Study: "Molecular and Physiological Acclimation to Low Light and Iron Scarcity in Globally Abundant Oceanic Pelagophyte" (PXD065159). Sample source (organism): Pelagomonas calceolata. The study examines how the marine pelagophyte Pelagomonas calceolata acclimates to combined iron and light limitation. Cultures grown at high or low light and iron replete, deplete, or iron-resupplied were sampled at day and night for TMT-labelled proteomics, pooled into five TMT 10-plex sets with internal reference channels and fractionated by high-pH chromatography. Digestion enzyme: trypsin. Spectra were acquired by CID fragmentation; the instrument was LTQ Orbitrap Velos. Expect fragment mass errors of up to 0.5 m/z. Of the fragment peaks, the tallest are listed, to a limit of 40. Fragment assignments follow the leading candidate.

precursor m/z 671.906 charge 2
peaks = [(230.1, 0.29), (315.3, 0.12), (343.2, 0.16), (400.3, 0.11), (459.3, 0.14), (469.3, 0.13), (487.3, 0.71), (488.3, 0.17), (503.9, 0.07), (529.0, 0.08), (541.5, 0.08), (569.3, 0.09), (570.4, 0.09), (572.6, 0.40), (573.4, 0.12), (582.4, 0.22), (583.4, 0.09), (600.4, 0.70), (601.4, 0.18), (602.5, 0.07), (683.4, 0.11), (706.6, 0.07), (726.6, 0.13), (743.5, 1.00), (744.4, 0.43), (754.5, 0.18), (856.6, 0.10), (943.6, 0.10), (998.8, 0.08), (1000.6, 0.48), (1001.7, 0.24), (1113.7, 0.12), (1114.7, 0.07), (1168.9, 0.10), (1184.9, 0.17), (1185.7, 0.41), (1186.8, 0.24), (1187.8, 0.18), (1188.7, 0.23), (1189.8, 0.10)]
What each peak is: 743.5 [y7], 856.6 [y8 +I], 943.6 [y9 +S], 1000.6 [y10 +G], 343.2 [b1 +[TMT6plex]-L], 400.3 [b2 +G], 487.3 [b3 +S], 600.4 [b4 +I], 754.5 [b6 +PG], 998.8 [b8 +PF], 469.3 [b3-H2O], 582.4 [b4-H2O], 315.3 [a1], 459.3 [a3], 488.3 [b3 13C], 583.4 [b4-H2O 13C], 601.4 [b4 13C], 744.4 [y7 13C], 1001.7 [y10 13C]
Leading candidate: [TMT6plex]-LGSIPGPFGLR
Est. probability: 99%
PTMs: a TMT 6/10/11-plex tag on the N-terminus
Molecular formula: C60[13C]4H104N15[15N]O15